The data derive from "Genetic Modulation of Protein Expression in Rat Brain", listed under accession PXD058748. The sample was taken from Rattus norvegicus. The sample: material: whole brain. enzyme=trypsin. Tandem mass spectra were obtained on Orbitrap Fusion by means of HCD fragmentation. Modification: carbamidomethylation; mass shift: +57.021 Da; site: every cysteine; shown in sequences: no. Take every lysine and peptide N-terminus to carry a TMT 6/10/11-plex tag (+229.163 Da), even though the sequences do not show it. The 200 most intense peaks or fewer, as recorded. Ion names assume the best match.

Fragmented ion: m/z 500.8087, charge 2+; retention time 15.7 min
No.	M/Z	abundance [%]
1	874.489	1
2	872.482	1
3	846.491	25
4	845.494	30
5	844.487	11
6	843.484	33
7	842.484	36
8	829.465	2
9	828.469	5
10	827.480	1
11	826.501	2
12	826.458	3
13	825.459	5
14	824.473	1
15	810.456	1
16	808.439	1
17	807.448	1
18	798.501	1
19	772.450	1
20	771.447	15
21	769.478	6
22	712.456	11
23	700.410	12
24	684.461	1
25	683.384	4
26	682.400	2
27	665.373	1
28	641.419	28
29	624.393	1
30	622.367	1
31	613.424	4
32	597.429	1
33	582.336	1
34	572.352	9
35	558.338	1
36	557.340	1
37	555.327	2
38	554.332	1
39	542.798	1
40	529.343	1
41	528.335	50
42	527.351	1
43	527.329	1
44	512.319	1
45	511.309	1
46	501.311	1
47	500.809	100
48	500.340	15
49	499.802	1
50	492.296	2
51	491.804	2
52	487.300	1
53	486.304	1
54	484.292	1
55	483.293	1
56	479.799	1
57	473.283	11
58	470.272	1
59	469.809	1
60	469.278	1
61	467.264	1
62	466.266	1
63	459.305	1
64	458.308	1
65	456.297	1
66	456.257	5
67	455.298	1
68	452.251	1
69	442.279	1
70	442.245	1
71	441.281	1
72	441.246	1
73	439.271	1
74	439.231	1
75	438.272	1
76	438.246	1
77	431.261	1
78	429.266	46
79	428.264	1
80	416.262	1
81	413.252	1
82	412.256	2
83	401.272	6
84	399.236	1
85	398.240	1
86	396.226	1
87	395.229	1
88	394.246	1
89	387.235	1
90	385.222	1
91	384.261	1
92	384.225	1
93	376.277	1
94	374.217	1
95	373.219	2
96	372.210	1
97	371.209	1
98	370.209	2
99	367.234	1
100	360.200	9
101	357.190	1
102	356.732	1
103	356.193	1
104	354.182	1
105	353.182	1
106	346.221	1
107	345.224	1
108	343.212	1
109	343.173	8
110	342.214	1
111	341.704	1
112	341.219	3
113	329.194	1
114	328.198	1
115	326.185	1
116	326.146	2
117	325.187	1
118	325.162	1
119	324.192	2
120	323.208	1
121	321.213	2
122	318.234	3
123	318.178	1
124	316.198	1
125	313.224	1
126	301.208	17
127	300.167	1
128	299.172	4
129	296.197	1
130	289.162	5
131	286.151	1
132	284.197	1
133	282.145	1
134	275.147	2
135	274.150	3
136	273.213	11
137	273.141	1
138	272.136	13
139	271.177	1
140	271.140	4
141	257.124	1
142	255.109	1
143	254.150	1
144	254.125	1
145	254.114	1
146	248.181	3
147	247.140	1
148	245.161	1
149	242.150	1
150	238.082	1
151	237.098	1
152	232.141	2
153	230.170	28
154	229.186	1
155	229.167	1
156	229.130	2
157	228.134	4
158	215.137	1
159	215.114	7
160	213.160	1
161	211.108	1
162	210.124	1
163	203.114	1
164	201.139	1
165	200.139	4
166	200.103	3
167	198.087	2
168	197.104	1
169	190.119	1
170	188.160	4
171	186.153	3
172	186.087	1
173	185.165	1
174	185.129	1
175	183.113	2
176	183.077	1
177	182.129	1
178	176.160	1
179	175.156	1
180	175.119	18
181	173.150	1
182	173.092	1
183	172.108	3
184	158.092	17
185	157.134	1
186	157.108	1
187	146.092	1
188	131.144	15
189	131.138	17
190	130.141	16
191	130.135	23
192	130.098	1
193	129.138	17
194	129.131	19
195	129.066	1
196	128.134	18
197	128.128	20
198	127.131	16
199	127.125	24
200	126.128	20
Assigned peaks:
y1 +R: 175.119
y2 +G: 232.141
y3 +G: 289.162
y4 +A: 360.200
y5 +L: 473.283
y6 +V: 572.352
y7 +Q: 700.410
b1 +A: 301.208
b2 +Q: 429.266
b3 +V: 528.335
b4 +L: 641.419
b5 +A: 712.456
b6 +G: 769.478
b7 +G: 826.501
y1-H2O: 157.108
y1-NH3: 158.092
y2-NH3: 215.114
y3-NH3: 272.136
y4-NH3: 343.173
y5-NH3: 456.257
y6-NH3: 555.327
y7-NH3: 683.384
b3-NH3: 511.309
b4-NH3: 624.393
a1: 273.213
a2: 401.272
a4: 613.424
a5: 684.461
a7: 798.501
parent-H2O++: 491.804
parent-NH3++: 492.296
parent++: 500.809
AG internal: 129.066
LA-CO internal: 157.134
LA internal: 185.129
VL-CO internal: 185.165
AGG internal: 186.087
QV-CO internal: 200.139
VL internal: 213.160
QV internal: 228.134
LAG internal: 242.150
VLA internal: 284.197
LAGG internal: 299.172
QVL internal: 341.219
QVLA internal: 412.256
tag ion: 230.170
tag reporter: 126.128
tag reporter: 127.125
tag reporter: 127.131
tag reporter: 128.128
tag reporter: 128.134
tag reporter: 129.131
tag reporter: 129.138
tag reporter: 130.135
tag reporter: 130.141
tag reporter: 131.138
tag reporter: 131.144
y3-NH3 13C: 273.141
parent++ 13C: 501.311
b3 13C: 529.343
Suggested sequence: AQVLAGGR (confident)
Mods: only the fixed ones | Formula: C40[13C]4H78N13[15N]O12 | Error: +0.0 ppm | Intensity explained: 69% | Cleavages seen: 7 of 7